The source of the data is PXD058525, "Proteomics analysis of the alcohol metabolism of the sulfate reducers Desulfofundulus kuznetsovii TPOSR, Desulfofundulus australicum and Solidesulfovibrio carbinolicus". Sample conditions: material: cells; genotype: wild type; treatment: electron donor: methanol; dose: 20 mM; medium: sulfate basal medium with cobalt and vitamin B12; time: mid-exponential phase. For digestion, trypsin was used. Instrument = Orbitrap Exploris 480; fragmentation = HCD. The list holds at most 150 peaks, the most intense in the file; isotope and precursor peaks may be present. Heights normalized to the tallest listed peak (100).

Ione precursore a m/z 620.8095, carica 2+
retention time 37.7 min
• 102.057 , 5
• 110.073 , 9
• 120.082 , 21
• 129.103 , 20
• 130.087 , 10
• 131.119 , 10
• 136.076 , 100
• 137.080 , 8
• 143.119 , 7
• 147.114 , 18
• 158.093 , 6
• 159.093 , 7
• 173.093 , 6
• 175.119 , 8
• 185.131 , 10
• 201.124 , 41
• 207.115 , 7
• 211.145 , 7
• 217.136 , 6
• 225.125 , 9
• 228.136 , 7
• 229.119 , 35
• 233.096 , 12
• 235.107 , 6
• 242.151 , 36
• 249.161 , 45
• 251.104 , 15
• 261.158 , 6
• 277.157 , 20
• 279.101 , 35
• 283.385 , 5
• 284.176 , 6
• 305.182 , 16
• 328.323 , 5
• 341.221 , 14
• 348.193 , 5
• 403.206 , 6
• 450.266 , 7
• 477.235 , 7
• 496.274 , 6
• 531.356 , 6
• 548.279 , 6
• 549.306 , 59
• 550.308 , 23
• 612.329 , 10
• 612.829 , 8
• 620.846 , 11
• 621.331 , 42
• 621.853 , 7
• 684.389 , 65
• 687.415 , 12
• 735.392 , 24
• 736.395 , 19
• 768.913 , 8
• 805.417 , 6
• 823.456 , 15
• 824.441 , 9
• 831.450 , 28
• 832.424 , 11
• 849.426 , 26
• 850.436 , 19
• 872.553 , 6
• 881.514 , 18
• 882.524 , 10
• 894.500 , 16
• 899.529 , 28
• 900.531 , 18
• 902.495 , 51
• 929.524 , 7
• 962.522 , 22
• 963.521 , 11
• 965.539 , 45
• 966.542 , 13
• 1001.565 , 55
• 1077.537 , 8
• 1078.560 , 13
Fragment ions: 136.08 (imm. Y); 549.31 (y5); 201.12 (y2-17); 279.10 (b2); 849.43 (y7); 735.39 (y6); 550.31 (y5 M+1); 962.52 (y8); 120.08 (imm. F); 129.10 (y1-18); 850.44 (y7 M+1); 736.40 (y6 M+1); 147.11 (y1); 305.18 (y3); 251.10 (a2); 963.52 (y8 M+1); 130.09 (y1-17); 137.08 (imm. Y M+1); 1077.54 (y9); 159.09 (imm. W)
Shortlist:
  YDINWPFSAK	99%
Theoretical neutral mass: 1239.5924 Da; Precursor mass error: +9.7 ppm; Explained intensity: 37%; Protein match: HlyD family secretion protein (C3Y92_18950, A0A4P6HPH9); Residues: 39-48; Residues whose order the peaks leave open: P6-F7, S8-A9
Likely co-fragmented peptide: YLAAYELLTGK, charge 2, m/z 621.35; its peaks: 277.16 (b2); 348.19 (b3); 531.36 (y5); 894.50 (y8); 965.54 (y9)